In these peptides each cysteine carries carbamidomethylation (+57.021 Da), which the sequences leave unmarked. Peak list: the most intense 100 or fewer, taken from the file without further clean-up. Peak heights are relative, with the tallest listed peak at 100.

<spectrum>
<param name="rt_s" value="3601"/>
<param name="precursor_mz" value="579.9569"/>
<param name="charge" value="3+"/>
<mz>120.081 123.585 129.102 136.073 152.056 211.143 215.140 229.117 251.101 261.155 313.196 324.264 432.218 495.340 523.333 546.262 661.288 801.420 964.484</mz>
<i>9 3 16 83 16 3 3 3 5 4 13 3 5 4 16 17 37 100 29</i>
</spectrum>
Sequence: [+43.0058]-LRPIYDYLDNGNNK
Conf.: 85%
Elemental formula: C76H116N22O25
Theoretical neutral mass: 1736.8482 Da
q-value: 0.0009
Residues whose order the peaks leave open: L1-R2, P3-I4, Y5-D6, G11-N12, N13-K14
Peak identities: 129.102 is a(1); 136.073 is Y immonium; 211.143 is internal PI; 229.117 is internal LD; 261.155 is y(2); 313.196 is b(2); 432.218 is y(4); 495.340 is a(4); 523.333 is b(4); 546.262 is y(5); 661.288 is y(6); 801.420 is b(6); 964.484 is b(7)

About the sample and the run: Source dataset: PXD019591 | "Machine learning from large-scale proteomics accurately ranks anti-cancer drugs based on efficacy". The sample was obtained from Homo sapiens. Sample details: material: cancer cell line. The sample was digested using trypsin. What were the spectra measured on? Q Exactive Plus.